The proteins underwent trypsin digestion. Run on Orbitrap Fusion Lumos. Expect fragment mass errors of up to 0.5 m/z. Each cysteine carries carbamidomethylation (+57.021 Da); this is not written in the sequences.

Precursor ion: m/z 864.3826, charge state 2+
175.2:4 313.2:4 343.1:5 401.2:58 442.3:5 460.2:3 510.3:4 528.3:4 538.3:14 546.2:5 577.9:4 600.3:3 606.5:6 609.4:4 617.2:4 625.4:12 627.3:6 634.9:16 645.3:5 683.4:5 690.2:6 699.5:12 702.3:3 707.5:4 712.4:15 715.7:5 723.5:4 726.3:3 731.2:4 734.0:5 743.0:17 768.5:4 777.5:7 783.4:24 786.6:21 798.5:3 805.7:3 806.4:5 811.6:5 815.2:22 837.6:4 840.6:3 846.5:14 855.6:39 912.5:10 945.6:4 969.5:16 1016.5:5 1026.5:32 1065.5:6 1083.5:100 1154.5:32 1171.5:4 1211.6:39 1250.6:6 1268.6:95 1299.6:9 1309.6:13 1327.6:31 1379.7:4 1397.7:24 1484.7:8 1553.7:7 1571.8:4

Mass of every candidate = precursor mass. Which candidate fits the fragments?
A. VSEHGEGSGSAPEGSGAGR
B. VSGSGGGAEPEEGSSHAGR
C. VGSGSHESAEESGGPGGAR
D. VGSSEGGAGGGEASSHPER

VGSSEGGAGGGEASSHPER (D). Series b and y, matched ions: 10 for A, 11 for B, 8 for C and 31 for D.

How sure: very high, 99%
Annotated peaks:
- y1, 175.2
- b4-H2O, 313.2
- y3, 401.2
- b5-H2O, 442.3
- b5, 460.2
- y4, 538.3
- y12++, 577.9
- y13++, 606.5
- y5, 625.4
- b8-H2O, 627.3
- y14++, 634.9
- b8, 645.3
- y15++, 699.5
- b9, 702.3
- y6, 712.4
- y16++, 743.0
- y7, 783.4
- y17++, 786.6
- b11-H2O, 798.5
- y18++, 815.2
- p-H2O++, 855.6
- y8, 912.5
- y9, 969.5
- b13, 1016.5
- y10, 1026.5
- y11-H2O, 1065.5
- y11, 1083.5
- y12, 1154.5
- y13, 1211.6
- y14-H2O, 1250.6
- y14, 1268.6
- a16, 1299.6
- b16-H2O, 1309.6
- b16, 1327.6
- y15-H2O, 1379.7
- y15, 1397.7
- y16, 1484.7
- y17, 1571.8